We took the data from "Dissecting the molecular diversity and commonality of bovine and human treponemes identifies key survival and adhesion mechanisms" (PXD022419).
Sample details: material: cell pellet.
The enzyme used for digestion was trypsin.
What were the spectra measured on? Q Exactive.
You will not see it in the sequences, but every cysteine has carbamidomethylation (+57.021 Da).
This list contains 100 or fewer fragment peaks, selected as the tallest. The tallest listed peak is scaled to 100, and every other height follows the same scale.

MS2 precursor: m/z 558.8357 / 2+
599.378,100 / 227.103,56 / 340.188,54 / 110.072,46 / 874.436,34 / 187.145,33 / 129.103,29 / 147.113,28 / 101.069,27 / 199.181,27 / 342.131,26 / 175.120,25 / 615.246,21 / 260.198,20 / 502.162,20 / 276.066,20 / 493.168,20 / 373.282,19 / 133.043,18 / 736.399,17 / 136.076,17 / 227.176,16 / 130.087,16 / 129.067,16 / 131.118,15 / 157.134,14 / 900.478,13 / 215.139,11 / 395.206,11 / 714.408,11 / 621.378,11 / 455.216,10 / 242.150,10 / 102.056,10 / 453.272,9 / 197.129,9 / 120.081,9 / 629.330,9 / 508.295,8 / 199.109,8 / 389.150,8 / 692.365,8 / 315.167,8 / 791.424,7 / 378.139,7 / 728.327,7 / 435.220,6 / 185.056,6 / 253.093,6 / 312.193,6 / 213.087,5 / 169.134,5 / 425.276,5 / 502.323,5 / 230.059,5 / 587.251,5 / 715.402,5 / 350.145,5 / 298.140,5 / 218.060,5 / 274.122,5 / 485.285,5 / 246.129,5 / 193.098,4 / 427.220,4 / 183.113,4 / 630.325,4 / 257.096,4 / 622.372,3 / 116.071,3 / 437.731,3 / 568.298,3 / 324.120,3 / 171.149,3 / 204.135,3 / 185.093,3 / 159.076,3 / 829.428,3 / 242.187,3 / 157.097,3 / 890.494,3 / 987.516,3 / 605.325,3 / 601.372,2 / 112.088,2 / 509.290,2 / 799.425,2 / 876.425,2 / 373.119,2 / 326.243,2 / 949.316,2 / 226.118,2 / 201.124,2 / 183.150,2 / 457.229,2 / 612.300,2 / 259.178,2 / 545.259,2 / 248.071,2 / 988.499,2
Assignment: LIVVSGLSGSGK
Probability: 0.90
Formula: C49H89N13O16
Calculated mass: 1115.6550 Da
Explained intensity: 13%
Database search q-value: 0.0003
Protein: UvrABC system protein A (uvrA, A0AA87NTP0)
Position in protein: 37-48
Neutral mass: 1115.657 Da
Interpreted peaks: 147.113 = y1; 204.135 = y2; 435.220 = y5; 605.325 = y7; 692.365 = y8; 791.424 = y9; 890.494 = y10; 227.176 = b2; 326.243 = b3; 129.103 = y1-H2O; 130.087 = y1-NH3; 199.181 = a2
Probable co-eluting peptide: GALCDPEILK (2+), giving 129.067 = b2; 242.150 = b3; 260.198 = y2; 373.282 = y3; 502.323 = y4; 599.378 = y5; 714.408 = y6; 874.436 = y7; 987.516 = y8